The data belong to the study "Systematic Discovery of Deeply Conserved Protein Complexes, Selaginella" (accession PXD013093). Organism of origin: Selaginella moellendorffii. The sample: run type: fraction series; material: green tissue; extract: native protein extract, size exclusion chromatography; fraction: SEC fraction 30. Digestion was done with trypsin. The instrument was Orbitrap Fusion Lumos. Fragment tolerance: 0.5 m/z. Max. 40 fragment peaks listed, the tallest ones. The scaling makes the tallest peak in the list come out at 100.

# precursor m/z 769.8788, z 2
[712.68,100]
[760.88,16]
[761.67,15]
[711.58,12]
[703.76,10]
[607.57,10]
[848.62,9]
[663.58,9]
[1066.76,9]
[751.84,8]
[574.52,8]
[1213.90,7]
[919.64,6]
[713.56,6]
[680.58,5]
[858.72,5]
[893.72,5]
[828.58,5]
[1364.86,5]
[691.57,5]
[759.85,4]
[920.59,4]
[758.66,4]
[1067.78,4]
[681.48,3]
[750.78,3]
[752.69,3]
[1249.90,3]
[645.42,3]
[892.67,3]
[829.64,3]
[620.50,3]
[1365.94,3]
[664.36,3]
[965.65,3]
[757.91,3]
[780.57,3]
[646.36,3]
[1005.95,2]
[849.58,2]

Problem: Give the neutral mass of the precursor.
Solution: 1537.743 Da, the result of (m/z minus 1.00728) times 2.

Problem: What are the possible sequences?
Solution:
* DPIFFAHHGNIDR [very high]

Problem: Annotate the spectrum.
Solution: 712.68 y12(2+); 760.88 p-H2O(2+); 711.58 y6; 703.76 y12-H2O(2+); 607.57 y10(2+); 848.62 y7; 663.58 a6; 1066.76 y9; 574.52 y5; 1213.90 y10; 919.64 y8; 828.58 b7; 1364.86 b12; 691.57 b6; 920.59 y8+i; 1067.78 y9+i; 1249.90 b11; 829.64 b7+i; 620.50 b5; 1365.94 b12+i; 965.65 b8; 849.58 y7+i

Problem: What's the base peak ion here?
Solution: The annotation at m/z 712.68 is y12(2+), which stands for the last 12 residues (PIFFAHHGNIDR), charge 2+.

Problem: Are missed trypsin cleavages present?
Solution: None were missed.

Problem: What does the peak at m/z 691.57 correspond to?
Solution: The signal at m/z 691.57 is annotated b6: the first 6 residues (DPIFFA), charge 1+.

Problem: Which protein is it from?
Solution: Tyrosinase copper-binding domain-containing protein (SELMODRAFT_164684, D8QTP9), residues 361 to 373; it is shared, with other genes numbering 1.